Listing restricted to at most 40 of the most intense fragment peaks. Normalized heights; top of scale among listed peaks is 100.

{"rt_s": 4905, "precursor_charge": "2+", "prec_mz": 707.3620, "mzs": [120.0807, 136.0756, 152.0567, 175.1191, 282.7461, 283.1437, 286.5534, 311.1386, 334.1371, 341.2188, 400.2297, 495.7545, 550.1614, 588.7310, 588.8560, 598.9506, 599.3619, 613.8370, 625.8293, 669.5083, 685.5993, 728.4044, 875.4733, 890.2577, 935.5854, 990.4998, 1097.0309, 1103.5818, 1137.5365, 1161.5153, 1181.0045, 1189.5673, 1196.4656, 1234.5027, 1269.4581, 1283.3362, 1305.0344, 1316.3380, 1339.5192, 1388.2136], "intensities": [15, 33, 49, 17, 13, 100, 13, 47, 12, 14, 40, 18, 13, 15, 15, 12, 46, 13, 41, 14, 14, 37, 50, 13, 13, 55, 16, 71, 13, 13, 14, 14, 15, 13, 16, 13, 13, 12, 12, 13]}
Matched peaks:
175.1191: y1
400.2297: y3
599.3619: y5
728.4044: y6
875.4733: y7
990.4998: y8
495.7545: y8++
1103.5818: y9
625.8293: y10++
311.1386: b2
283.1437: a2
120.0807: immonium F
136.0756: immonium Y
Proposed peptide: YFLDFEAKPQR, 0.99
Modifications: none
Molecular formula: C67H96N16O18
Theoretical neutral mass: 1412.7089 Da
Precursor error: +0.4 ppm
Matched intensity: 59%
Bonds covered: 8 of 10
Protein: Asparagine synthetase [glutamine-hydrolyzing] (CHLRE_01g004300v5, A8JG07)
Protein positions: 199-209
Species: Chlamydomonas reinhardtii
Order not fixed by the main ion series: A7-K8, P9-Q10

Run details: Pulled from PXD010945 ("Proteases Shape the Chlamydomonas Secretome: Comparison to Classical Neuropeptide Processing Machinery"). The sample was taken from Chlamydomonas reinhardtii. Recorded for this sample: material: soluble secretome of mating gametes; extract: SDS-PAGE gel slice, tryptic digest. Protease used: trypsin. MS/MS acquired on Orbitrap Fusion.